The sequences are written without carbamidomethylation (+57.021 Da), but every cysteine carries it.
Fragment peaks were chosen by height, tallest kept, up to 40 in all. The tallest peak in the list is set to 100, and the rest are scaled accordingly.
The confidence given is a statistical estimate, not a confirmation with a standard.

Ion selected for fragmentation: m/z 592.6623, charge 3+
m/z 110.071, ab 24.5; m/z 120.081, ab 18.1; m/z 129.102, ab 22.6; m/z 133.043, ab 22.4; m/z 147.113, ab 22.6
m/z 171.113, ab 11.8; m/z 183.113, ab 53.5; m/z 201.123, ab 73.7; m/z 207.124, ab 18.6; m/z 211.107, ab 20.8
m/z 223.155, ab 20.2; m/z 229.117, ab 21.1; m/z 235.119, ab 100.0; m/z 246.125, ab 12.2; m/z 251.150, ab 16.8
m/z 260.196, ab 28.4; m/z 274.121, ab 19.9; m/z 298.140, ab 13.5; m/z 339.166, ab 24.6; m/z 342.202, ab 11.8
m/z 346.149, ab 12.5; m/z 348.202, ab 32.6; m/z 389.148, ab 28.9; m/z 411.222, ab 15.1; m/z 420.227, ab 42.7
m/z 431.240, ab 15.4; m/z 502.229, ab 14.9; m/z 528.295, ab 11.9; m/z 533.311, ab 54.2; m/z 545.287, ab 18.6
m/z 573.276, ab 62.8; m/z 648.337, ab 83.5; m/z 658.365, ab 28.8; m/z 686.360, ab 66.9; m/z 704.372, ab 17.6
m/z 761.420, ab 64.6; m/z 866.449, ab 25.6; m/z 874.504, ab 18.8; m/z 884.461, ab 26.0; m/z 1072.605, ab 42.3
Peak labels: y1 at 147.113, y2 at 260.196, y3 at 420.227, y4 at 533.311, y5 at 648.337, y6 at 761.420, y7 at 874.504, y9 at 1072.605, b2 at 229.117, b6 at 704.372, y1-H2O at 129.102, y9-NH3²⁺ at 528.295, b2-H2O at 211.107, b3-H2O at 339.166, b5-H2O at 573.276, b6-H2O at 686.360, b8-H2O at 884.461, a2 at 201.123, PH-CO internal at 207.124, HI-CO internal at 223.155, PH internal at 235.119, LC-CO internal at 246.125, HI internal at 251.150, LC internal at 274.121, IID internal at 342.202, PHI internal at 348.202, DLC internal at 389.148, IDLC internal at 502.229, Imm-H at 110.071, Imm-C(cam) at 133.043
Assignment: EVQPHIPTIIDLCLK (firm, 99%)
Theoretical neutral mass: 1774.9651 Da | Matched intensity: 83% | Backbone bonds with an ion: 9 of 14

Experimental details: Organisms in this study: Spodoptera frugiperda and Trichoplusia ni. Sample conditions: strain: Sf21; material: cells; extract: tryptic peptides, high pH reversed-phase prefractionated; method: MaxQuant Andromeda peak list, HCD FTMS. Protease used: trypsin. Note that fragments of known charge are reported as if singly charged.